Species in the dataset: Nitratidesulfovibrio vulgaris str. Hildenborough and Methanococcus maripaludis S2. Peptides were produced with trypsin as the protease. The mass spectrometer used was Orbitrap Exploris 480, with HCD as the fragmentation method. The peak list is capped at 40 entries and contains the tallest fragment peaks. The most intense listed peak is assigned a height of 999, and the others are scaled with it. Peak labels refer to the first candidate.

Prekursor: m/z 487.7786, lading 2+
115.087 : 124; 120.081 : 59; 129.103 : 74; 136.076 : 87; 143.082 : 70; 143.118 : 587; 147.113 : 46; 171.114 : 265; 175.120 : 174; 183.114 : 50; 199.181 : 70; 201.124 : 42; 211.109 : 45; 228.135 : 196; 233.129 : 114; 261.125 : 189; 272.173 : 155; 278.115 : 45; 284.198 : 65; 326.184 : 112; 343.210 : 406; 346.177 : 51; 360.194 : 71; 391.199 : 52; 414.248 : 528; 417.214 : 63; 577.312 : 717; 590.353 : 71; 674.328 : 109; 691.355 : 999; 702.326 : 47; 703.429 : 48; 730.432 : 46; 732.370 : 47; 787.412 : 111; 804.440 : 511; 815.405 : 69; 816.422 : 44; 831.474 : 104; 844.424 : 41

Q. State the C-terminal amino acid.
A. R = arginine.

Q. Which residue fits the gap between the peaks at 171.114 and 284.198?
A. The step is 113.084; leucine or isoleucine (L/I) has residue mass 113.084 and matches it.

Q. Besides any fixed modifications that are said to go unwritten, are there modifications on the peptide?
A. No modifications to list.

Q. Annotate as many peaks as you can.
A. 175.120 -> y1 +R, 343.210 -> y3 +PA, 414.248 -> y4 +A, 577.312 -> y5 +Y, 691.355 -> y6 +N, 346.177 -> y6++, 804.440 -> y7 +L, 171.114 -> b2 +GI, 284.198 -> b3 +L, 326.184 -> y3-NH3, 674.328 -> y6-NH3, 787.412 -> y7-NH3, 143.118 -> a2, 228.135 -> int LN, 278.115 -> int NY, 391.199 -> int LNY, 136.076 -> immonium Y

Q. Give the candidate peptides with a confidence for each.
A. GILNYAPAR 99%

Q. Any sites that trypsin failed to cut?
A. It has none.

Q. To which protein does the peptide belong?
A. Redox-sensing transcriptional repressor Rex (rex, Q72DL3, Nitratidesulfovibrio vulgaris), residues 175 to 183.

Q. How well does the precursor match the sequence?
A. Since the calculated m/z is 487.7745, the error works out to +8.3 ppm.

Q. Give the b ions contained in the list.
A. b2 and b3.